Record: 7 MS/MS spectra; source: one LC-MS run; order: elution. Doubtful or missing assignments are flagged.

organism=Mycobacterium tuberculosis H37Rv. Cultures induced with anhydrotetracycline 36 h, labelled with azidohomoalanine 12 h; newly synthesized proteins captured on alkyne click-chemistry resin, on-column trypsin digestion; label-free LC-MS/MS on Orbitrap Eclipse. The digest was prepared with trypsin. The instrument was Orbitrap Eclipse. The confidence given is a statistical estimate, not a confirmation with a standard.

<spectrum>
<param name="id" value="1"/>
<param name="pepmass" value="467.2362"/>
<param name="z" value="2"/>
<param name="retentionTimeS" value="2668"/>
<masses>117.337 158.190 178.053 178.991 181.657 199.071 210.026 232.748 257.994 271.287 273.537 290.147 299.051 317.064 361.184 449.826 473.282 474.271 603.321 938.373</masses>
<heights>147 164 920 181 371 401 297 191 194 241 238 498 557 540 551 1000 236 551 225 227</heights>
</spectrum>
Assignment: unidentified

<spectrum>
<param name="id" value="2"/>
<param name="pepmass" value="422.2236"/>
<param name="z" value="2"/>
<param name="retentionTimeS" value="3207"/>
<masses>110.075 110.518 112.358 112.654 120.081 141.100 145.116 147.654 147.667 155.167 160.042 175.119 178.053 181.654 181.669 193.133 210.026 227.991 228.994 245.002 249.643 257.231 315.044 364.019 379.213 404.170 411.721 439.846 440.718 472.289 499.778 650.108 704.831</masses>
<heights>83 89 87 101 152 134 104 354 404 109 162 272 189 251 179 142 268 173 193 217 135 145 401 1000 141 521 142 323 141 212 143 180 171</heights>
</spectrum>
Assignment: unidentified

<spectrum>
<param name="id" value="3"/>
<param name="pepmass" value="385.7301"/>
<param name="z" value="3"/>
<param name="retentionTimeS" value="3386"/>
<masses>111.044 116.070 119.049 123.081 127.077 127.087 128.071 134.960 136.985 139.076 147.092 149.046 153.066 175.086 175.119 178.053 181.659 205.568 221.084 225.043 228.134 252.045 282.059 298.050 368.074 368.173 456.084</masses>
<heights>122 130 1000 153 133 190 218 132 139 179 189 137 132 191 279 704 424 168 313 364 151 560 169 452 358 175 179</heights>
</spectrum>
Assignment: unknown

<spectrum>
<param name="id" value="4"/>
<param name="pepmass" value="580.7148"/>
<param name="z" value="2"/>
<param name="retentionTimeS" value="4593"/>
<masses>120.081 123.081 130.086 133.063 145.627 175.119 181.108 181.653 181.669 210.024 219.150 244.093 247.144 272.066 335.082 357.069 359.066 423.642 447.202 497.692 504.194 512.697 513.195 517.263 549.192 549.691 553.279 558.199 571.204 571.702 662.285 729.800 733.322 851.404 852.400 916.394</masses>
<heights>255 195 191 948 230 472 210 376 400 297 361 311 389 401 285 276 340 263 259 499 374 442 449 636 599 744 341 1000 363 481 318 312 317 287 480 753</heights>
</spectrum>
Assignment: unknown

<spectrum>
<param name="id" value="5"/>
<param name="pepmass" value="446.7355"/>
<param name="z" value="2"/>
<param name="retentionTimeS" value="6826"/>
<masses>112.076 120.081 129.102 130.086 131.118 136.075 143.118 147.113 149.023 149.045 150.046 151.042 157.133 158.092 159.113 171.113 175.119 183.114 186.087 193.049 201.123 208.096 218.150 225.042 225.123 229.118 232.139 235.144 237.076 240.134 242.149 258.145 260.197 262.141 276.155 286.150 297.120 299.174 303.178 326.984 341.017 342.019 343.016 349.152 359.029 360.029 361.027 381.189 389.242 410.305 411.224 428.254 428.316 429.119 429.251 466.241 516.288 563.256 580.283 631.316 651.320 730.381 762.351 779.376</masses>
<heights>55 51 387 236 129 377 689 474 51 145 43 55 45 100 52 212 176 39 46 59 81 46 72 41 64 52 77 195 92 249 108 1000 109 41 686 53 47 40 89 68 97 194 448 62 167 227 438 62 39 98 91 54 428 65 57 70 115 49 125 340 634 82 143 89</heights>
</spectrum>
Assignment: not identified

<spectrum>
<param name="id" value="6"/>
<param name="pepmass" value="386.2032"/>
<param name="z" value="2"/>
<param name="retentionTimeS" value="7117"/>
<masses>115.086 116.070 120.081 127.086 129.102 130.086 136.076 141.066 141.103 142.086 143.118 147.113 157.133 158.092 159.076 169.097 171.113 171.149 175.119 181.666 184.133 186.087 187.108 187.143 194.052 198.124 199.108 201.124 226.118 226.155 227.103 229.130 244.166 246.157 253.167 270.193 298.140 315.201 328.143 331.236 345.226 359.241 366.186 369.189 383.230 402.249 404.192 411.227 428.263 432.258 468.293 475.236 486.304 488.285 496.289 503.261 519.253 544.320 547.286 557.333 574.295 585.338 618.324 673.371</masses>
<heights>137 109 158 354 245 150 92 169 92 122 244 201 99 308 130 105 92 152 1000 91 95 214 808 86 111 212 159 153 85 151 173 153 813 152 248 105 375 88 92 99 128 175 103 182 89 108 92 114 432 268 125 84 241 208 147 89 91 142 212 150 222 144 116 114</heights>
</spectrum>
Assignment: GEPELAR (0.90)
Assignments:
| m/z | ion |
|---|---|
| 158.092 | y1-NH3 |
| 159.076 | a2 |
| 175.119 | y1 |
| 229.130 | y2-NH3 |
| 246.157 | y2 |
| 359.241 | y3 |
| 488.285 | y4 |
| 585.338 | y5 |

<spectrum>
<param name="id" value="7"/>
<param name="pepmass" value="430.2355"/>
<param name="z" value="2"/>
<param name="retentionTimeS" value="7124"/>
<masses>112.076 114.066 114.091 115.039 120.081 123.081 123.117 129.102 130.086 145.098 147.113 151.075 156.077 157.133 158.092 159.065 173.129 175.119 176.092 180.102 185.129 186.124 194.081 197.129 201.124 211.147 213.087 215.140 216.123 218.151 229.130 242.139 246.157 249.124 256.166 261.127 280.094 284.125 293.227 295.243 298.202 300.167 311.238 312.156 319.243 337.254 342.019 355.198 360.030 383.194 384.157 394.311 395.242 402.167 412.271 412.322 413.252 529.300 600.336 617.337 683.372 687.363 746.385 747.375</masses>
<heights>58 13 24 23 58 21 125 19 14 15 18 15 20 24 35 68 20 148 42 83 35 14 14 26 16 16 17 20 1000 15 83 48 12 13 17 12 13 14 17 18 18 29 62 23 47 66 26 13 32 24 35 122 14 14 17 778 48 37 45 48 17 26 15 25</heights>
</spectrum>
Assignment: ATSAPVSAR (0.50); or LTTNPSAR (0.10)
Assignments under the best match:
| m/z | ion |
|---|---|
| 145.098 | a2 |
| 158.092 | y1-NH3 |
| 175.119 | y1 |
| 229.130 | y2-NH3 |
| 246.157 | y2 |
| 529.300 | y5 |
| 600.336 | y6 |